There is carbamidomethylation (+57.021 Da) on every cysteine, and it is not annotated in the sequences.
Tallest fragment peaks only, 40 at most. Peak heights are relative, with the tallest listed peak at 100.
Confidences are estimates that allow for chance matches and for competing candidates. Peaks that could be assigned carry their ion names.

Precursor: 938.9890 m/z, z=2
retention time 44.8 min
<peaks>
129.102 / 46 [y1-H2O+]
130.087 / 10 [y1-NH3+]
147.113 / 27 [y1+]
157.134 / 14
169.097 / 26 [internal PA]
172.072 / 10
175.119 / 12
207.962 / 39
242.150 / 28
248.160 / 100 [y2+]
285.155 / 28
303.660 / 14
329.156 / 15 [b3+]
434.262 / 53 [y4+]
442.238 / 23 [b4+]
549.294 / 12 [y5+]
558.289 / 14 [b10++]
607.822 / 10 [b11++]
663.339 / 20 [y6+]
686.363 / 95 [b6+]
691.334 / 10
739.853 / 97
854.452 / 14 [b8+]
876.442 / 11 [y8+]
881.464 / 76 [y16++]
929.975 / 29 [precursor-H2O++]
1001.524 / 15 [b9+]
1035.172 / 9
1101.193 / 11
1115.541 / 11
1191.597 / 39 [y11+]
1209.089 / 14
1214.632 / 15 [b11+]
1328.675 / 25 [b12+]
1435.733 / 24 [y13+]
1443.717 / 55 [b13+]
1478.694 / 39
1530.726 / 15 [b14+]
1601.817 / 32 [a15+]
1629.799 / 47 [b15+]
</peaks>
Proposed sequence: DGRLPFPAFNVNDSVTK [0.99]
Modified residues: none
Chemical formula: C84H129N23O26
Theoretical neutral mass: 1875.9479 Da
Precursor error: +8.3 ppm
Bonds covered: 13 of 16
Order taken from the database: G2-R3, P5-F6, P7-A8

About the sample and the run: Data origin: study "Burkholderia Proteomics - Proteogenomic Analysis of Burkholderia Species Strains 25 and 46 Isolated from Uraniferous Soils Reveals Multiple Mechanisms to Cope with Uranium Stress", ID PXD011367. Derived from Burkholderia sp. H5.7(2011). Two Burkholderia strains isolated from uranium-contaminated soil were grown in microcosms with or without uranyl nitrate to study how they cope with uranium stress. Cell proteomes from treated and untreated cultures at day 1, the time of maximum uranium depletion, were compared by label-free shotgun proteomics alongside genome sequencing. Conditions of this sample: strain: SRS-46; genome: SAMN08567954; material: cells; treatment: uranyl nitrate; dose: 1000 µM uranium; time: 1 day; medium: 4 M medium with 0.04% yeast extract. Proteolysis: trypsin. What were the spectra measured on? Q Exactive.